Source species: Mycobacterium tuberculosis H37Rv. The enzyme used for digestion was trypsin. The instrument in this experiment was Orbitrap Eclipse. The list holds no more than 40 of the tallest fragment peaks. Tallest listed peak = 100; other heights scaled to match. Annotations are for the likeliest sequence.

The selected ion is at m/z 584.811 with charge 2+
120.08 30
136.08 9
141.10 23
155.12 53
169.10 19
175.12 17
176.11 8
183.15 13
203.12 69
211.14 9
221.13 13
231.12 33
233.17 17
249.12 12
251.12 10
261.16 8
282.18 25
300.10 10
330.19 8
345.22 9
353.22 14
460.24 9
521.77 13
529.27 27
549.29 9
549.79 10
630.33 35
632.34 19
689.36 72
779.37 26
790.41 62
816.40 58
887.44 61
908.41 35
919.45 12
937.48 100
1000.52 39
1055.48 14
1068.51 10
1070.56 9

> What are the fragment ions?
141.10 (a2), 169.10 (b2), 175.12 (y1), 282.18 (b3), 353.22 (b4), 529.27 (y4), 549.29 (y9²⁺), 549.79 (y9²⁺+i), 630.33 (y5), 816.40 (y6), 887.44 (y7), 1000.52 (y8)

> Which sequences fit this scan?
1. APLAWTPQER - 0.99
Probable co-eluting peptide: VMFTGGTEIGR, 2+, precursor 584.30. Ions: 231.12 (b2), 345.22 (y3), 632.34 (y6), 689.36 (y7), 790.41 (y8), 937.48 (y9), 1068.51 (y10)